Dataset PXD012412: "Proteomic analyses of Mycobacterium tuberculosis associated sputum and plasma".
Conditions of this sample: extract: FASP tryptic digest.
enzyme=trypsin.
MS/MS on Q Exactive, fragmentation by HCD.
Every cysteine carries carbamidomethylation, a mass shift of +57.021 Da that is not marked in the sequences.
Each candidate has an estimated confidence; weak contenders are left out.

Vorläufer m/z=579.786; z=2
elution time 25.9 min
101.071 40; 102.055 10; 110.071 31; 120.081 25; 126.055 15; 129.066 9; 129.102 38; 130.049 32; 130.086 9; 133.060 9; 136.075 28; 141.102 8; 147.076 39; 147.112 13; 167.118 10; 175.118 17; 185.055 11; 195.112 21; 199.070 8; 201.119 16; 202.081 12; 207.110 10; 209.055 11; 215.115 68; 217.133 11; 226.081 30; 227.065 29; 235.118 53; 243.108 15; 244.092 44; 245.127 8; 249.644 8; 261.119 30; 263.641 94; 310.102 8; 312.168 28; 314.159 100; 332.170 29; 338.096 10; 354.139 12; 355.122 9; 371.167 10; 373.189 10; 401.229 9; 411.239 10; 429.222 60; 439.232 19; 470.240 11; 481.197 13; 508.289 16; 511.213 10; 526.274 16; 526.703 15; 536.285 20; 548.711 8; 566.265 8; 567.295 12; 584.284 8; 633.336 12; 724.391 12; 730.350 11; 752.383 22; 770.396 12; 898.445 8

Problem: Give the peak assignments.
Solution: 101.071 [imm(Q)], 110.071 [imm(H)], 120.081 [imm(F)], 129.066 [y1-H2O], 130.049 [y1-NH3], 147.076 [y1], 167.118 [PP-CO internal], 195.112 [PP internal], 217.133 [PF-CO internal], 235.118 [b2], 243.108 [y2-H2O], 244.092 [y2-NH3], 245.127 [PF internal], 261.119 [y2], 263.641 [b5++], 312.168 [b6++], 314.159 [b3-H2O], 332.170 [b3], 371.167 [y3-H2O], 373.189 [PFQ internal], 401.229 [a4], 429.222 [b4], 439.232 [PPPF internal], 470.240 [PPFQ internal], 526.274 [b5], 536.285 [PPPPF internal], 584.284 [PPFQN internal], 633.336 [PPPPPF internal], 730.350 [y6], 752.383 [b7-H2O], 770.396 [b7], 898.445 [b8]

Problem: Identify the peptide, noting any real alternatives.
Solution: HPPPPPFQNQ (0.99)

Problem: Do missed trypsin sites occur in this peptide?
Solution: No.

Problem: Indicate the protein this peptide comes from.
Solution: Proline-rich protein 4 (PRR4, Q16378, Homo sapiens), residues 82 to 91.